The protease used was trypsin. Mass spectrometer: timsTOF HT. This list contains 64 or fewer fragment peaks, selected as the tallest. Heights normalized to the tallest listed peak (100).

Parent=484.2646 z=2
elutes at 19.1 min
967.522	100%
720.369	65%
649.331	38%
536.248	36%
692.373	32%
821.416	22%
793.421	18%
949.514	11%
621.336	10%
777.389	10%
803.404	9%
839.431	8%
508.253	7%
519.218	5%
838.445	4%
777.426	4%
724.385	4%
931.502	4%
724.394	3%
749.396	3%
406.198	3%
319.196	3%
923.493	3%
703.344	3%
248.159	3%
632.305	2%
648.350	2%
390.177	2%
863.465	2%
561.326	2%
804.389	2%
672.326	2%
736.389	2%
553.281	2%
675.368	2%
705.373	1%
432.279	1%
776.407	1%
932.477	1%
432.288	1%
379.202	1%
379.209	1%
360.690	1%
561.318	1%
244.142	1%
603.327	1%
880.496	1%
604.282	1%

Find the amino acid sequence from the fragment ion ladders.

The precursor m/z of 484.2646 at charge 2+ translates to a neutral mass of 966.515 Da.

y ladder (C-terminus first), start = water + proton (19.018):
y2 248.159: +229.141 = a gap consistent with K + T
y3 319.196: +71.037 = A
y4 432.279: +113.083 = L/I
y5 561.326: +129.047 = E
y6 724.385: +163.059 = Y
y7 880.496: +156.111 = R
Last y -> MH+ (whole peptide): 87.03 = S

The b ladder begins at 1.007 (a proton) and is read from the N-terminus:
b2 244.142: +243.135 = a gap consistent with D + K, or R + S
b4 536.248: +292.106 = a gap consistent with E + Y
b5 649.331: +113.083 = L/I
b6 720.369: +71.038 = A
b7 821.416: +101.047 = T
MH+ - H2O - last b ion: 128.10 = K

Match = SRYELATK, mass (calc.) = 966.513 Da. The ladders do not distinguish L from I.

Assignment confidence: 99%
Annotated peaks: 248.159 (y(2)), 319.196 (y(3)), 432.279 (y(4)), 561.326 (y(5)), 724.385 (y(6)), 880.496 (y(7)), 244.142 (b(2)), 536.248 (b(4)), 649.331 (b(5)), 720.369 (b(6)), 360.690 (b(6) 2+), 821.416 (b(7)), 863.465 (y(7)-NH3), 390.177 (b(3)-NH3), 519.218 (b(4)-NH3), 632.305 (b(5)-NH3), 703.344 (b(6)-NH3), 803.404 (b(7)-H2O), 804.389 (b(7)-NH3), 379.209 (a(3)), 508.253 (a(4)), 621.336 (a(5)), 692.373 (a(6)), 793.421 (a(7)), 967.522 (precursor), 406.198 (int YEL)